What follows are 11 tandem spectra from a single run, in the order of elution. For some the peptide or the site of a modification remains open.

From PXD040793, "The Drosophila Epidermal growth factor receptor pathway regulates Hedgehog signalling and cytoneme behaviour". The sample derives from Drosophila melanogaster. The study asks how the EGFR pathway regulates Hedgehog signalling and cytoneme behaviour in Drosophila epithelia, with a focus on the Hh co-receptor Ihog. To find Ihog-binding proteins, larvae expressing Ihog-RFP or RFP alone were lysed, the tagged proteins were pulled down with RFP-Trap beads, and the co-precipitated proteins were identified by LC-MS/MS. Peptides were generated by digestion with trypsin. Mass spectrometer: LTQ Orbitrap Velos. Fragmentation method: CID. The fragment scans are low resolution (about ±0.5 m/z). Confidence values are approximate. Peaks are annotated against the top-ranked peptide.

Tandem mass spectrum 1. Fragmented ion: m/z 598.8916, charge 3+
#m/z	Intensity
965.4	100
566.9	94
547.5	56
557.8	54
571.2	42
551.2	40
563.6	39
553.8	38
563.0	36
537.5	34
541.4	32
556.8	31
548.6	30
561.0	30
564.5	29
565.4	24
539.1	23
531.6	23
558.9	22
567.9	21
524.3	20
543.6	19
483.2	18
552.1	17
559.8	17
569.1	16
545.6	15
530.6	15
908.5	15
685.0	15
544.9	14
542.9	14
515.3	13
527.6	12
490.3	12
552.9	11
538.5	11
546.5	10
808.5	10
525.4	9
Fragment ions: none
Sequences that fit: none found

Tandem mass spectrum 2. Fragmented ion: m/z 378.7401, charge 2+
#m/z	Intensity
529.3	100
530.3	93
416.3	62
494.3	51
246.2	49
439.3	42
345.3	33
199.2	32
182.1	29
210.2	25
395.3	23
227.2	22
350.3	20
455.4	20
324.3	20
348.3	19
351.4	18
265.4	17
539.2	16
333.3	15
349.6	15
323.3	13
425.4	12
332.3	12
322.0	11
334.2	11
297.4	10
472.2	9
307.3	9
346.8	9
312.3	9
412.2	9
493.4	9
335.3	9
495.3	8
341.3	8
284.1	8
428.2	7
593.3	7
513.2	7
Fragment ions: 210.2 = b2-H2O+ | 246.2 = y2+ | 265.4 = y5++ | 323.3 = b3-H2O+ | 324.3 = b3-NH3+ | 341.3 = b3+ | 345.3 = y3+ | 395.3 = b4-NH3+ | 412.2 = b4+ | 416.3 = y4+ | 493.4 = b5-H2O+ | 529.3 = y5+
Sequences that fit:
* QVIAVAR (likely, 70%)
* LINAVAR (unlikely, 5%)
More than one peptide fits the precursor and some of the fragments.

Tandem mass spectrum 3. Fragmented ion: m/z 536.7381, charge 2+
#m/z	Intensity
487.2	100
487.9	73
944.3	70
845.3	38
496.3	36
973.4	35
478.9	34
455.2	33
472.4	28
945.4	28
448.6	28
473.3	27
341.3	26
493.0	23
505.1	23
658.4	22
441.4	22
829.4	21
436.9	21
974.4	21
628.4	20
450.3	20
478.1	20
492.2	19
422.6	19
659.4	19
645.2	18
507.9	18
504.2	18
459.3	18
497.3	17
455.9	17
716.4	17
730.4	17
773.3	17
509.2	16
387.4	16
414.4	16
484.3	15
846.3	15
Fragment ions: none
Sequences that fit: none found

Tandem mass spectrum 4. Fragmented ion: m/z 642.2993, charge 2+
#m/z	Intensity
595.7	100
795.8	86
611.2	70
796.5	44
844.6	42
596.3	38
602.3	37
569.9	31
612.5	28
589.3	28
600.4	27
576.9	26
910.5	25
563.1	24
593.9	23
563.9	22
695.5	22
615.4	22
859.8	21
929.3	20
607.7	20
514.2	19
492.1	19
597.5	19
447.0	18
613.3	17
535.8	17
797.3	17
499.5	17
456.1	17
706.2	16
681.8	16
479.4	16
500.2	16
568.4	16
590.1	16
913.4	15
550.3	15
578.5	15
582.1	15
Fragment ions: none
Sequences that fit: no confident match

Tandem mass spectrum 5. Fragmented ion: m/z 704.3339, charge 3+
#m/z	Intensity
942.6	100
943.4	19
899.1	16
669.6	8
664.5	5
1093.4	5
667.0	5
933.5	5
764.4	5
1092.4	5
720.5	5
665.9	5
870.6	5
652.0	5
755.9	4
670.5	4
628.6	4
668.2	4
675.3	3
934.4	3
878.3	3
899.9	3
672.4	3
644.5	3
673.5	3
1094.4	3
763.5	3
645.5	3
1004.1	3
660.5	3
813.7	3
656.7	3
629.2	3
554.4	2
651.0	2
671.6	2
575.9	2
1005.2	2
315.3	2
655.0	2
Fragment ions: 315.3 = b3+ | 672.4 = b7+ | 720.5 = y15++ | 755.9 = y16++ | 813.7 = y17++ | 870.6 = y18++ | 899.1 = y19++ | 942.6 = y20++
Sequences that fit:
* NISGNDAGANAGSASVQSPTHR (probable, 90%)

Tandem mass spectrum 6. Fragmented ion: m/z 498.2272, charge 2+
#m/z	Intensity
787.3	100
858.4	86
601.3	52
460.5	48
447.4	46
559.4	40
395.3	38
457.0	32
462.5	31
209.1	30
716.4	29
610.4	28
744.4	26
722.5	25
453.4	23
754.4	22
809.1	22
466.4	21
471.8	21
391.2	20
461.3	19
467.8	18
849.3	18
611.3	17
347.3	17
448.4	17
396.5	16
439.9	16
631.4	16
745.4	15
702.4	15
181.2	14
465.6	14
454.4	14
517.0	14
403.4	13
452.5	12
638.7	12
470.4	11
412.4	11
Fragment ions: 181.2 = a2+ | 209.1 = b2+ | 395.3 = b4+ | 601.3 = y4+ | 702.4 = b6+ | 716.4 = y5+ | 787.3 = y6+ | 849.3 = b7+ | 858.4 = y7+
Sequences that fit:
* HAADFC[+57.0215]FK (probable, 90%)

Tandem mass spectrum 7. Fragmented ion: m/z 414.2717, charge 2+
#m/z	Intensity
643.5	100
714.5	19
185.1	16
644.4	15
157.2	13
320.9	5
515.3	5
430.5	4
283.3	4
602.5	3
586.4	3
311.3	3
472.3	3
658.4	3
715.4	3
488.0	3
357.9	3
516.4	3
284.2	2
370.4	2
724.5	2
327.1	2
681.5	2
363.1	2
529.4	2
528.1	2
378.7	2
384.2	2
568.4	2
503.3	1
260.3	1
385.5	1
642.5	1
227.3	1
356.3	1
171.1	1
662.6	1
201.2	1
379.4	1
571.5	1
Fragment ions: 472.3 = y4+ | 529.4 = y5+ | 681.5 = b7+
Sequences that fit:
* QGIGVLIK (likely, 80%)

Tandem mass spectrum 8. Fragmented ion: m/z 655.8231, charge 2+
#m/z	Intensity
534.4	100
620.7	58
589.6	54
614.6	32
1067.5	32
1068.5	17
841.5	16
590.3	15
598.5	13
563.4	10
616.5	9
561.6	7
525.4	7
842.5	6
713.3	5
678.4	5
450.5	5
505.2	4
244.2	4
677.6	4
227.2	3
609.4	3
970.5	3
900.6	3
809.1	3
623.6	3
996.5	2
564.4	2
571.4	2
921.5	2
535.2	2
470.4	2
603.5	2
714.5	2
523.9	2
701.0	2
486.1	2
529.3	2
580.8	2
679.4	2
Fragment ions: 227.2 = b2-NH3+ | 244.2 = b2+ | 450.5 = y3+ | 470.4 = b4+ | 486.1 = y7++ | 534.4 = y8++ | 563.4 = y4+ | 564.4 = y4+ iso1 | 589.6 = y9-H2O++ | 598.5 = y9++ | 678.4 = y5+ | 679.4 = y5+ iso1 | 841.5 = y6+ | 842.5 = y6+ iso1 | 970.5 = y7+ | 1067.5 = y8+ | 1068.5 = y8+ iso1
Sequences that fit:
* DQPEYDIFRK (confident, 98%)

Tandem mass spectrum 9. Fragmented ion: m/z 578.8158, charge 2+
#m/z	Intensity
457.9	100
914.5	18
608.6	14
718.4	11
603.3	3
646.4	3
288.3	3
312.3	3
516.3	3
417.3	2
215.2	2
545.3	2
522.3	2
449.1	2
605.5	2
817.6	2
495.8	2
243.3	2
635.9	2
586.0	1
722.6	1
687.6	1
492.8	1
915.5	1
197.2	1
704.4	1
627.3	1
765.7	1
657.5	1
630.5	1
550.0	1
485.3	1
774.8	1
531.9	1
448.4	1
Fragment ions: 288.3 = y2+ | 312.3 = a3+ | 417.3 = y3+ | 457.9 = y8++ | 516.3 = y4+ | 603.3 = y5+ | 718.4 = y6+ | 914.5 = y8+ | 915.5 = y8+ iso1
Sequences that fit:
* EIPVDSVEIR (probable, 95%)

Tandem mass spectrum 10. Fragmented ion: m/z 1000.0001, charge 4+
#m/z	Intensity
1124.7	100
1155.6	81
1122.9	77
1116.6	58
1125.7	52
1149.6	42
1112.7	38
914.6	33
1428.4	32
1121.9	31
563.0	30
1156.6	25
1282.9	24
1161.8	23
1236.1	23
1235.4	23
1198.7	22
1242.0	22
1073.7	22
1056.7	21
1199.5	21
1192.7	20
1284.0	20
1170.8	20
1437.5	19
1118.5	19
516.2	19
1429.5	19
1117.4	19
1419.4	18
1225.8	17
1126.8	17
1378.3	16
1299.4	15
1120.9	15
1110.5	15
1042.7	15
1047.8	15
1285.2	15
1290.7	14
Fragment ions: 516.2 = b4-H2O+ | 563.0 = y11++ | 914.6 = y9+ | 1047.8 = b28+++ | 1124.7 = y11+ | 1125.7 = y11+ iso1 | 1155.6 = y32+++ | 1161.8 = b31+++ | 1198.7 = y33+++ | 1199.5 = b32+++ | 1225.8 = y12+ | 1282.9 = y13+ | 1284.0 = y13+ iso1 | 1428.4 = b25-H2O++ | 1437.5 = b25++
Sequences that fit:
* EM[+15.9949]QEVESNLQEVVFDHLHATAYQGTPLGQTILGPTK (probable, 85%)

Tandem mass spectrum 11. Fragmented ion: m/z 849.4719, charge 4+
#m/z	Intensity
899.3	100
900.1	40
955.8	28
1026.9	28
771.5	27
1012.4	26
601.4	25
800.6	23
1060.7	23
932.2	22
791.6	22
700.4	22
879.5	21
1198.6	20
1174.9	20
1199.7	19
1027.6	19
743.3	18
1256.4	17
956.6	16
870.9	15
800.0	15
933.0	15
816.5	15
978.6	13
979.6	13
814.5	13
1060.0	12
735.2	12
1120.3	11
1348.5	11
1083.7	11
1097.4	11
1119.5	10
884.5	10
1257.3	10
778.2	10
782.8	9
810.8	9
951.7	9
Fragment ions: 601.4 = y6+ | 700.4 = y7+ | 771.5 = y8+ | 800.0 = b15++ | 884.5 = y9+ | 899.3 = y17++ | 932.2 = b18-H2O++ or b26+++ | 955.8 = y18++ | 1012.4 = y19++ | 1174.9 = b22++ | 1256.4 = b23++ | 1348.5 = b25++
Sequences that fit:
* SVDKETLNQAASQLLPNAPKELYIAVGNLVAK (probable, 90%)